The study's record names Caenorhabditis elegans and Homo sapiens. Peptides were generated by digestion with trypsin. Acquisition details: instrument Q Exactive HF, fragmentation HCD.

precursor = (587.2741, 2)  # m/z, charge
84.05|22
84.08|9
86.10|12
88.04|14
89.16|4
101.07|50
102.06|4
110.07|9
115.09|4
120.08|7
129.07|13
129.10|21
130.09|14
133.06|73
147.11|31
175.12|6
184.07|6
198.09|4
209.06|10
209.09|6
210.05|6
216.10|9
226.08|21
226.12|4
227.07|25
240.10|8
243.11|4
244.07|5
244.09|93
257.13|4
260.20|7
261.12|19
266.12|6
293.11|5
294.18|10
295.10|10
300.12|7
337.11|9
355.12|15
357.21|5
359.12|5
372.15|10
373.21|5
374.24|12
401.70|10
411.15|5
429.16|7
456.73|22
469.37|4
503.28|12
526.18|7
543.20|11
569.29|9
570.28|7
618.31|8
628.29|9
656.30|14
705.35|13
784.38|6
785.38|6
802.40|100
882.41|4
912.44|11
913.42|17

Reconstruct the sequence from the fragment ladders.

Precursor: m/z 587.2741; charge: 2+; neutral mass: 1172.534 Da.

y series, C-terminal end first, starting from the mass of water plus a proton (19.018):
y1 147.11: +128.09 = K
y2 260.20: +113.09 = L/I
y3 374.24: +114.04 = N
y4 503.28: +129.04 = E
y5 618.31: +115.03 = D
y6 705.35: +87.04 = S
y7 802.40: +97.05 = P
Gap between the last y ion and the whole peptide (MH+): 371.14 = an unread stretch

With a proton (1.007) as the starting point, the b ladder from the N-terminus reads:
b2 244.09: +243.08 = a mass that would fit D + Q, or E + N, or G + W
b3 372.15: +128.06 = Q

Result: <243.08>QPSDENLK, incomplete where a mass is shown. L is written for L/I.

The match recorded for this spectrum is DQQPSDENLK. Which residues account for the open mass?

243.08: DQ, 243.086 by calculation
Calculated mass 1172.531 Da; observed 1172.534 Da.

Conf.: 99%
Assignments: 802.40: y(7); 244.09: b(2); 101.07: imm(Q); 147.11: y(1); 227.07: b(2)-NH3; 456.73: y(8)-H2O²⁺; 84.05: imm(E-H2O); 129.10: y(1)-H2O; 226.08: b(2)-H2O; 913.42: y(8)-NH3; 355.12: b(3)-NH3; 88.04: a(1); 130.09: y(1)-NH3; 705.35: y(6); 503.28: y(4); 86.10: imm(L/I); 374.24: y(3); 543.20: int. PSDEN; 912.44: y(8)-H2O; 372.15: b(3); 401.70: y(7)²⁺; 216.10: a(2); 84.08: imm(K-NH3); 618.31: y(5); 260.20: y(2); 300.12: int. PSD; 429.16: int. PSDE; 785.38: y(7)-H2O isotope; 784.38: y(7)-H2O; 359.12: int. DEN; 357.21: y(3)-NH3; 226.12: int. QP; 102.06: imm(E)